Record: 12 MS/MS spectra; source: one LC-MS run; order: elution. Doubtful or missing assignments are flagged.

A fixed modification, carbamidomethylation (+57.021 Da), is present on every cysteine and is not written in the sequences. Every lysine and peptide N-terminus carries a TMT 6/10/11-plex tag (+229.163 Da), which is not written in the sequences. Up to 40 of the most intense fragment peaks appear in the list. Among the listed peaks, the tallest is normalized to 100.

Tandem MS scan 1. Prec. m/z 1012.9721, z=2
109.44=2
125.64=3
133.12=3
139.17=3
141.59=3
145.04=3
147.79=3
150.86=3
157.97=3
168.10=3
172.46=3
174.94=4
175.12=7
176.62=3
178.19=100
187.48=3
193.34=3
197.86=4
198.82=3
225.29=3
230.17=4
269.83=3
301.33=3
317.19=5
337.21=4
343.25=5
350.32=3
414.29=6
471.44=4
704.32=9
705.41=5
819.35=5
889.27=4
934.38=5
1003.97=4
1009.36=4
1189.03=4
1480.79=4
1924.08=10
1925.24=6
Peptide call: IAYQRN(+0.98)DDDEEEAAR
Reliability: strong
Modifications: deamidation on N6 | Theoretical neutral mass: 2023.9286 Da | Precursor error: +0.5 ppm | From protein: Caldesmon (CALD1, Q05682) | Protein's organism: Homo sapiens
Annotated peaks:
y6 704.32
y1 175.12
b2 414.29
b1 343.25
y7 819.35
y3 317.19
y8 934.38
b4 705.41
whole tag 230.17
precursor-H2O²⁺ 1003.97

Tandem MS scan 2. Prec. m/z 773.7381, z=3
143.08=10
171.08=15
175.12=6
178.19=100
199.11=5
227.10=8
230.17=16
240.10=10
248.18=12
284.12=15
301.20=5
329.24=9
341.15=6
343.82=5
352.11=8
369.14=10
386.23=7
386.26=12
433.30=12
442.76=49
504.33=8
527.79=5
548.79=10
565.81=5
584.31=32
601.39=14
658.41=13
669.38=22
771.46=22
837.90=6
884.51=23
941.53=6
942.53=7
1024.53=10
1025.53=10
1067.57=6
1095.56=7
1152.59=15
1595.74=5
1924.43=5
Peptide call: VGP(+15.99)P(+15.99)GPSGNAGP(+15.99)P(+15.99)GP(+15.99)P(+15.99)GPAGK
Reliability: moderate
Annotated peaks:
y7²⁺ 442.76
y10²⁺ 584.31
y7 884.51
y6 771.46
b5 669.38
whole tag 230.17
GP(+15.99) internal 171.08
GP(+15.99)P(+15.99) internal 284.12
b11 1152.59
y4 601.39
y5 658.41
y2 433.30
b2 386.26
b9 M+1 1025.53
GP(+15.99)-CO internal 143.08
b9 1024.53
b1 329.24
P(+15.99)P(+15.99) internal 227.10
y3 504.33
b10 1095.56
y8 M+1 942.53
y6²⁺ 386.23
y8 941.53
GP(+15.99)P(+15.99)G internal 341.15
a10 1067.57
y4²⁺ 301.20
y9²⁺ 527.79
P(+15.99)P(+15.99)-CO internal 199.11

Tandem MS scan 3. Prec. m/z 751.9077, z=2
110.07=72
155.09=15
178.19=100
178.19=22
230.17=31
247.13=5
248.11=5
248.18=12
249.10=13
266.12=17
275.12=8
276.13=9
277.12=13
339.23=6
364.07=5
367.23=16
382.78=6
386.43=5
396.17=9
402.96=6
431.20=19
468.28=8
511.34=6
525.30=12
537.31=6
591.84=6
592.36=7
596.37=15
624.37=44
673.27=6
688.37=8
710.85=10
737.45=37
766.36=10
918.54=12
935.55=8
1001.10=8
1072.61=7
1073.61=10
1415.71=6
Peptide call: HTGVIPTHHQF
Reliability: very strong
Modifications: only the fixed ones | Theoretical neutral mass: 1501.7993 Da | Precursor error: +1.0 ppm | From protein: Sorbin and SH3 domain-containing protein 1 (SORBS1, Q9BX66) | Protein's organism: Homo sapiens
Annotated peaks:
immonium H 110.07
b4 624.37
b5 737.45
whole tag 230.17
y3 431.20
HQ internal 266.12
b1 367.23
a4 596.37
y2-NH3 277.12
b3 525.30
y6 766.36
y2-H2O 276.13
HH internal 275.12
b7 935.55
b2 468.28
b8 1072.61
a1 339.23
HH-CO internal 247.13

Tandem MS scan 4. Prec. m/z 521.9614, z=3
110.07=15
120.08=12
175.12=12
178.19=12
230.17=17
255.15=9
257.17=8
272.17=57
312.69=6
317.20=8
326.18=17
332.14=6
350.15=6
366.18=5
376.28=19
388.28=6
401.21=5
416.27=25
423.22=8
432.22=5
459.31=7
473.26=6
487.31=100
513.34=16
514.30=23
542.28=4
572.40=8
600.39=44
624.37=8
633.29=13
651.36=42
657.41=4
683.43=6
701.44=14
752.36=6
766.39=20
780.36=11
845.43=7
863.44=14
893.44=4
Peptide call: SVAITPDHLEPR
Reliability: very strong
Modifications: only the fixed ones | Theoretical neutral mass: 1562.8619 Da | Precursor error: +0.3 ppm | From protein: Collagen alpha-1(VI) chain (COL6A1, P12109) | Protein's organism: Homo sapiens
Annotated peaks:
b3 487.31
y2 272.17
b4 600.39
y5 651.36
b2 416.27
y4 514.30
y6 766.39
whole tag 230.17
y5²⁺ 326.18
immonium H 110.07
b5 701.44
y7 863.44
y1 175.12
y2-NH3 255.15
b1 317.20
a4 572.40
y7-H2O²⁺ 423.22
a3 459.31
y7-H2O 845.43
PDH internal 350.15
b5-H2O 683.43
a2 388.28
y3 401.21
y7²⁺ 432.22
DHL internal 366.18

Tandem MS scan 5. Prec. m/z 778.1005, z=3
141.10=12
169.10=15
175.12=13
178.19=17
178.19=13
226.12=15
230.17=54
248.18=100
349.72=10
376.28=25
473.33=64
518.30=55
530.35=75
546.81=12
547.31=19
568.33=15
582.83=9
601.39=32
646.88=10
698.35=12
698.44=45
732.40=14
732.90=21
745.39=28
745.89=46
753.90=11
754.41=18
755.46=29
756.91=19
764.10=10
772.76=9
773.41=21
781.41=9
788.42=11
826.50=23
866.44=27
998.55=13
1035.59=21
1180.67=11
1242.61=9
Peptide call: EGPAAARGLANPEPAPEPK selected as M+2
Reliability: weak
Also possible: PPLAFFLFCSEYRPK selected as M+2 (very weak)
Different peptides fit this precursor.
Annotated peaks (top candidate):
y2 473.33
b9-NH3²⁺ 518.30
whole tag 230.17
y1 376.28
b9-NH3 1035.59
b13²⁺ M+1 732.90
y8²⁺ 547.31
GPA internal 226.12
b13²⁺ 732.40

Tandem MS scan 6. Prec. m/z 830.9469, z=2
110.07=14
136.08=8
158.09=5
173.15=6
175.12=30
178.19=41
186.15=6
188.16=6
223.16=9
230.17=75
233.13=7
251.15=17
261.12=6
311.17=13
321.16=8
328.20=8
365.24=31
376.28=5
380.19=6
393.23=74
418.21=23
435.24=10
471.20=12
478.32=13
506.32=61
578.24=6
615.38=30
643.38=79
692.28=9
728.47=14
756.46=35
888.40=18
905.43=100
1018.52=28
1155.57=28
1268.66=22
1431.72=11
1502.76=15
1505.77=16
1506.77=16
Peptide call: YLHIPVNCPYR
Reliability: very strong
Modifications: only the fixed ones | Theoretical neutral mass: 1659.8758 Da | Precursor error: +2.1 ppm | From protein: Catalase (CAT, P04040) | Protein's organism: Homo sapiens
Annotated peaks:
y7 905.43
b3 643.38
whole tag 230.17
b1 393.23
b2 506.32
b4 756.46
a1 365.24
a3 615.38
y1 175.12
y8 1018.52
y9 1155.57
y3-NH3 418.21
y10 1268.66
y7-NH3 888.40
LH internal 251.15
a4 728.47
immonium H 110.07
a2 478.32
PVN internal 311.17
PVNC internal 471.20
y3 435.24
LH-CO internal 223.16
y5-NH3 692.28
immonium Y 136.08
y2-NH3 321.16
PY-CO internal 233.13
PY internal 261.12
y4-NH3 578.24
y1-NH3 158.09

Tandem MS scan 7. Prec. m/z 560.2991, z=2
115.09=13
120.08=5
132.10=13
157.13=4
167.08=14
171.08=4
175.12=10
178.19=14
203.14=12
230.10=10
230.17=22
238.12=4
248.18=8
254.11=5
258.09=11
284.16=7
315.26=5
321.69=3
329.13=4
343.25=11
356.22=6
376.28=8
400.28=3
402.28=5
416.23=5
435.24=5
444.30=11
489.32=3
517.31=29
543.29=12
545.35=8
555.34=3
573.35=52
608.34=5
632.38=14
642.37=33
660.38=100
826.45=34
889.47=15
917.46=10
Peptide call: LTESPCAL
Reliability: very strong
Modifications: only the fixed ones | Theoretical neutral mass: 1118.5845 Da | Precursor error: -0.7 ppm | From protein: Endoplasmin (HSP90B1, P14625) | Protein's organism: Homo sapiens
Annotated peaks:
b4 660.38
b3 573.35
b4-H2O 642.37
whole tag 230.17
a6 889.47
a4 632.38
y1 132.10
y2 203.14
b2 444.30
b1 343.25
PC internal 258.09
b6 917.46
PC-CO internal 230.10
a3 545.35
a1 315.26
PCA internal 329.13
b3-H2O 555.34

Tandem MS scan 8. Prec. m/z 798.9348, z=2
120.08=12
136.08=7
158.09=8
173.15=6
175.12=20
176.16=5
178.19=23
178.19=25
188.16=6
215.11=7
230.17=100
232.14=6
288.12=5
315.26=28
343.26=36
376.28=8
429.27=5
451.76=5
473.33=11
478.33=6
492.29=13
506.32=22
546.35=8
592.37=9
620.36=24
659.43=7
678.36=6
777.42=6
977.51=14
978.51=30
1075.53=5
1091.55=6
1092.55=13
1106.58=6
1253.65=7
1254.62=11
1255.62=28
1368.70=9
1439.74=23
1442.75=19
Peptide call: IYNPTTGEFLGR
Reliability: very strong
Modifications: only the fixed ones | Theoretical neutral mass: 1595.8510 Da | Precursor error: +2.5 ppm | From protein: Sodium/potassium-transporting ATPase subunit beta-3 (ATP1B3, P54709) | Protein's organism: Homo sapiens
Annotated peaks:
whole tag 230.17
b1 343.26
a1 315.26
b3 620.36
b2 506.32
y1 175.12
y9 977.51
y4 492.29
immonium F 120.08
y11 1254.62
a3 592.37
y1-NH3 158.09
immonium Y 136.08
y2-NH3 215.11
a2 478.33
y10 1091.55
y2 232.14
y6 678.36
TGE internal 288.12

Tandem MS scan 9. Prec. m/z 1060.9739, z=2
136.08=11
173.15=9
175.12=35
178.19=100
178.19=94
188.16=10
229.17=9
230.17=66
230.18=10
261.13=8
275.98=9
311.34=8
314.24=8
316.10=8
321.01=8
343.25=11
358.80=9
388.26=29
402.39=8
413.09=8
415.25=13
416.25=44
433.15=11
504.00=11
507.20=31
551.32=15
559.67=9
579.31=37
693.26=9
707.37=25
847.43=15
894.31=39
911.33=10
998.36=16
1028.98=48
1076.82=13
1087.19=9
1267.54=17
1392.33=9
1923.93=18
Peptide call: WYQM(+15.99)GIVSW(+31.99)GEGCDR
Reliability: strong
Modifications: oxidation on M4 and dioxidation on W9 | Theoretical neutral mass: 2119.9295 Da | Precursor error: +1.8 ppm
Annotated peaks:
whole tag 230.17
precursor-CH4SO²⁺ 1028.98
b1 416.25
y7-NH3 894.31
b2 579.31
y1 175.12
y4 507.20
a1 388.26
b3 707.37
y11 1267.54
y8 998.36
a2 551.32
b5-CH4SO 847.43
immonium Y 136.08
y3-NH3 433.15
y7 911.33
y6 693.26

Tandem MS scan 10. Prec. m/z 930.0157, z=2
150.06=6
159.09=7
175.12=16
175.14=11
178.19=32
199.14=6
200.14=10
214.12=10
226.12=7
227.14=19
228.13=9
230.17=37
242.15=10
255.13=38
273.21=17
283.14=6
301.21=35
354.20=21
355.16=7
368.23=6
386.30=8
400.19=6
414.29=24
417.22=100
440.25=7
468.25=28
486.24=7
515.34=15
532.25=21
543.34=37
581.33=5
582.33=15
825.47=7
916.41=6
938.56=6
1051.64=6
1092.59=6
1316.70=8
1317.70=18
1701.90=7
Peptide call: ALEPQGLLLYN(+0.98)GNAR
Reliability: very strong
Modifications: deamidation on N11 | Theoretical neutral mass: 1858.0152 Da | Precursor error: +0.9 ppm | From protein: Agrin (AGRN, O00468) | Protein's organism: Homo sapiens
Annotated peaks:
y4 417.22
whole tag 230.17
b3 543.34
b1 301.21
LEPQ internal 468.25
b2 414.29
y5 532.25
a1 273.21
y1 175.12
a3 515.34
y12 1316.70
a2 386.30
PQ internal 226.12
b6 825.47
EPQ internal 355.16
y4-NH3 400.19
b8 1051.64
b7 938.56
PQG internal 283.14

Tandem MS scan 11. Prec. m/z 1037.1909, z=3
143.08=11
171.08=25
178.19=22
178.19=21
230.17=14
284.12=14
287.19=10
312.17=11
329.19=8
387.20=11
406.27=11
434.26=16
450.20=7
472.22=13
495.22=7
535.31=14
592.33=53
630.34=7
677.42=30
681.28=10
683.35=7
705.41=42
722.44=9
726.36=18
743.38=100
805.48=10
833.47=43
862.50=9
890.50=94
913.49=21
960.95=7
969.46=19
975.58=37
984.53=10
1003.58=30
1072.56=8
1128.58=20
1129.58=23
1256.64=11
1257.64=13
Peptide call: GFTGLQGLP(+15.99)GP(+15.99)P(+15.99)GPNGEQGSAGIP(+15.99)GPFGPR
Reliability: very weak
Also possible: GFTGLQGLP(+15.99)GPP(+15.99)GP(+15.99)NGEQGSAGIP(+15.99)GPFGPR (very weak)
The peaks do not settle the modification site.
Annotated peaks (top candidate):
y7 743.38
b7 890.50
b4 592.33
b6 833.47
b5 705.41
a8 975.58
a5 677.42
b8 1003.58
P(+15.99)G internal 171.08
y12 M+1 1129.58
y9 913.49
y12 1128.58
y7-NH3 726.36
b2 434.26
whole tag 230.17
P(+15.99)GP(+15.99) internal 284.12
b3 535.31
y13 M+1 1257.64
P(+15.99)GPFG internal 472.22
y13 1256.64
P(+15.99)G-CO internal 143.08
y3-NH3 312.17
a2 406.27
b1 287.19
a6 805.48
y10 984.53
a7 862.50
y3 329.19
P(+15.99)P(+15.99)GPN internal 495.22
y6 630.34

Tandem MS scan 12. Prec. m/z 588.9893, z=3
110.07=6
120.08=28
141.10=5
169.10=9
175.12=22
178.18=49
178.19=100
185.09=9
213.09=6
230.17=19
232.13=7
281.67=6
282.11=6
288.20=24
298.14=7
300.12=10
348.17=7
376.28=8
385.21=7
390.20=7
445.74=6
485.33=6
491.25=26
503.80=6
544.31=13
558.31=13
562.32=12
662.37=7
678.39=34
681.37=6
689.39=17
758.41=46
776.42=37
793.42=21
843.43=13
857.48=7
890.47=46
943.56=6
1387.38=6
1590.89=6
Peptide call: CTVVSVPDSLLW(+3.99)R
Reliability: strong
Modifications: oxidation to kynurenine on W12 | Theoretical neutral mass: 1763.9443 Da | Precursor error: +1.0 ppm | From protein: BTB/POZ domain-containing protein KCTD12 (KCTD12, Q96CX2) | Protein's organism: Homo sapiens
Annotated peaks:
b5-H2O 758.41
y7 890.47
b5 776.42
y5 678.39
b2 491.25
y1 175.12
y6 793.42
whole tag 230.17
b4 689.39
a3 562.32
PDS internal 300.12
PD-CO internal 185.09
y2-NH3 348.17
b1 390.20
b6-H2O 857.48
PD internal 213.09
PDS-H2O internal 282.11
y7²⁺ 445.74

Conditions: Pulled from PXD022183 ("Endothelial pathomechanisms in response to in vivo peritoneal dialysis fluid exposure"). Organism of origin: Homo sapiens. The study examines how exposure to conventional glucose-based peritoneal dialysis fluid changes the proteome of peritoneal vascular endothelium. Omental arterioles were micro-dissected from biopsies of children on peritoneal dialysis and of age-matched controls with normal renal function, then compared by TMT multiplexed proteomics; a parallel in vitro endothelial cell model tested dialysis fluid with and without alanyl-glutamine. For digestion, trypsin was used. Spectra were recorded on Q Exactive using HCD fragmentation.